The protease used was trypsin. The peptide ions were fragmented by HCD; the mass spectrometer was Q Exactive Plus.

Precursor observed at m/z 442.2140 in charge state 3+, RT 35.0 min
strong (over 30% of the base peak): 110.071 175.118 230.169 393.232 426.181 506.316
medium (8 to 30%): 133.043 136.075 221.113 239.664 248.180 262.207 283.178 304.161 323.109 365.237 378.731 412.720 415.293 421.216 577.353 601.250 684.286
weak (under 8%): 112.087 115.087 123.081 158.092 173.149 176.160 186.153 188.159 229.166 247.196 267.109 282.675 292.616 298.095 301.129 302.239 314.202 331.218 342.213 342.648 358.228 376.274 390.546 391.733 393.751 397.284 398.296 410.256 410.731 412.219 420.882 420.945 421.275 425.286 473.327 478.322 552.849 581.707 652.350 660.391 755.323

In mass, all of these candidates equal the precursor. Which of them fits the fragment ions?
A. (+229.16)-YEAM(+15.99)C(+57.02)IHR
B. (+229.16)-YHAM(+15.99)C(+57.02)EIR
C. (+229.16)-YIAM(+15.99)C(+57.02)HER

C. The b and y ion matches total 2 for A, 2 for B and 8 for C.

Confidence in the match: 0.99
Assigned peaks: {"175.118": "y1", "304.161": "y2", "221.113": "y3^2", "601.250": "y4", "301.129": "y4^2", "393.232": "b1", "506.316": "b2", "577.353": "b3", "158.092": "y1-17", "292.616": "y4-17^2", "684.286": "y5-64", "755.323": "y6-64", "660.391": "b4-64", "365.237": "a1", "478.322": "a2", "420.882": "p-64^3", "110.071": "imm H", "112.087": "imm R-17", "133.043": "imm C(cam)", "136.075": "imm Y", "230.169": "cleaved tag", "421.216": "p-64^3 iso1"}